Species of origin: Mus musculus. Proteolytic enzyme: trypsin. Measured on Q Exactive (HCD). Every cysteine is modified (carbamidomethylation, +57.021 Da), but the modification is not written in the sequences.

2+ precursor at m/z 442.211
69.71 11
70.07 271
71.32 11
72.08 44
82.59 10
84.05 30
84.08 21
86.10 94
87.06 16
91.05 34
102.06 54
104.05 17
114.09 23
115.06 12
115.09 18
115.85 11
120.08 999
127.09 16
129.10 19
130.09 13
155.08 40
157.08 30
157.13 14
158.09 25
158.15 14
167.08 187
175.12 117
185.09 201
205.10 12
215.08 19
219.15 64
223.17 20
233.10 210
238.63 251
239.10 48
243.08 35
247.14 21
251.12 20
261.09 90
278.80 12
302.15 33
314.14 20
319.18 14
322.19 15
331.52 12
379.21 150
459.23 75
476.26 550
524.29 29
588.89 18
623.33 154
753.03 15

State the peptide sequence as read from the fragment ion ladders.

The precursor ion at m/z 442.211 carries charge 2+, so its neutral mass is 882.407 Da.

Take water plus a proton (19.018) as the start and read the y series from the C-terminus:
y1 175.12: +156.10 = R
y2 322.19: +147.07 = F
y3 379.21: +57.02 = G
y4 476.26: +97.05 = P
y5 623.33: +147.07 = F
From the last y ion up to MH+: 260.08 = a gap that fits E + M (order open)

These singly charged ions give only part of the sequence: (260.08 Da)FPGFR.

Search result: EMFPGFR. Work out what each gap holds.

EM accounts for the 260.08 gap (calc. 260.083).
Whole peptide: calculated 882.406 Da, measured 882.407.

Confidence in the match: firm, 99%
Annotated peaks:
120.08	F immonium
476.26	y4
70.07	P immonium
238.63	y4++
233.10	a2
623.33	y5
379.21	y3
175.12	y1
261.09	b2
459.23	y4-NH3
102.06	a1
155.08	int(PG)
243.08	b2-H2O
302.15	int(FPG)
84.05	E-H2O immonium
158.09	y1-NH3
104.05	M immonium
127.09	int(PG-CO)
322.19	y2
205.10	int(GF)